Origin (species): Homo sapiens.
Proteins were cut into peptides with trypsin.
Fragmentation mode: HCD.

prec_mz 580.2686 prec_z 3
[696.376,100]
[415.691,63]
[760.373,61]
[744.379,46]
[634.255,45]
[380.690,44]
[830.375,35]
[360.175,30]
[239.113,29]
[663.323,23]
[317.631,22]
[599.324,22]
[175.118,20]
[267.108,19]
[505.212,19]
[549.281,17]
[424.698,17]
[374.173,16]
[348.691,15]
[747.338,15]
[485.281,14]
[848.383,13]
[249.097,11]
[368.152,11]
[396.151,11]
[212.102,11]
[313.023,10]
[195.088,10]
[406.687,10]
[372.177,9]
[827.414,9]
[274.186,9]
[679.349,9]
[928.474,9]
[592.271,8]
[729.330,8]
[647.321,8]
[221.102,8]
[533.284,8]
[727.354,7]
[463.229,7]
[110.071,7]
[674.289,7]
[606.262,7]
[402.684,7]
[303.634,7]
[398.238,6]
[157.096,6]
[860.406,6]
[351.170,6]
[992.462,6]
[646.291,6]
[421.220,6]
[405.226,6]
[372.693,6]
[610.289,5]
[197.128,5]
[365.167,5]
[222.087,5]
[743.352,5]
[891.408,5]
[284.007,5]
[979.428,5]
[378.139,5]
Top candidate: THEHEITMPNQM[+15.9949]VR
P(correct): 99%
Modifications: oxidation on M12; Formula: C71H115N23O24S2; Monoisotopic mass: 1737.7927 Da; Precursor mass error: -5.0 ppm; Intensity explained: 76%; Taxon: Homo sapiens; Neutral mass: 1737.784 Da; Residues whose order the peaks leave open: T1-H2
Assigned peaks:
175.118	y1
274.186	y2
421.220	y3
549.281	y4
663.323	y5
760.373	y6
380.690	y6²⁺
891.408	y7
992.462	y8
239.113	b2
368.152	b3
505.212	b4
634.255	b5
317.631	b5²⁺
747.338	b6
374.173	b6²⁺
848.383	b7
424.698	b7²⁺
979.428	b8
485.281	y4-CH4SO
599.324	y5-CH4SO
646.291	y5-NH3
696.376	y6-CH4SO
743.352	y6-NH3
348.691	y6-CH4SO²⁺
372.177	y6-NH3²⁺
827.414	y7-CH4SO
221.102	b2-H2O
729.330	b6-H2O
365.167	b6-H2O²⁺
830.375	b7-H2O
415.691	b7-H2O²⁺
606.262	a5
212.102	internal-PN
249.097	internal-HE-H2O
267.108	internal-HE
378.139	internal-EHE-H2O
396.151	internal-EHE
110.071	H immonium